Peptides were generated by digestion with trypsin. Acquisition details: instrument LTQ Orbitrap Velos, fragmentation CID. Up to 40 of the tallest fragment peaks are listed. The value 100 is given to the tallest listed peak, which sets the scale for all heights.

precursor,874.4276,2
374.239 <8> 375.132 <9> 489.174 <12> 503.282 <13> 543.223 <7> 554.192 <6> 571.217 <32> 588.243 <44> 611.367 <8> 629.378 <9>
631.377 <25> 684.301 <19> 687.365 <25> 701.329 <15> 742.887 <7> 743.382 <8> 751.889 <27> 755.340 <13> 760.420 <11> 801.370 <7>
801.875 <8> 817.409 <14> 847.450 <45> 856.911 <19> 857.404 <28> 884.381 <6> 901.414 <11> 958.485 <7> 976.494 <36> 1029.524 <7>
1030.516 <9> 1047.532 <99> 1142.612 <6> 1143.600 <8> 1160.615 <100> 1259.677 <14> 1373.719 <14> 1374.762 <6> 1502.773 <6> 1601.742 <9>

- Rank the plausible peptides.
  NMENVIAESEKENLK (secure, 99%)

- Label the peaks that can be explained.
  {"y10+": 1160.62, "y9+": 1047.53, "y7+": 847.45, "b5+": 588.24, "y8+": 976.49, "b5-NH3+": 571.22, "y13++": 751.89, "y5+": 631.38, "y12++": 687.37, "b6-NH3+": 684.30, "b6+": 701.33, "y11+": 1259.68, "y14++": 817.41, "y12+": 1373.72, "y4+": 503.28, "b7-NH3+": 755.34, "b4+": 489.17, "b8+": 901.41, "y6+": 760.42, "b3+": 375.13, "b14+": 1601.74, "y3+": 374.24, "b14++ M+1": 801.88, "y10-NH3+": 1143.60, "y13-H2O++ M+1": 743.38, "y9-H2O+": 1029.52, "y8-H2O+": 958.49, "b14++": 801.37, "y13-H2O++": 742.89, "y13+": 1502.77, "y10-H2O+": 1142.61, "b8-NH3+": 884.38}

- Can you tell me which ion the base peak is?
  m/z 1160.615 is labelled y10+, which refers to the last 10 residues (IAESEKENLK), charge 1+.

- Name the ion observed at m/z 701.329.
  At m/z 701.329: b6+, corresponding to the first 6 residues (NMENVI), charge 1+.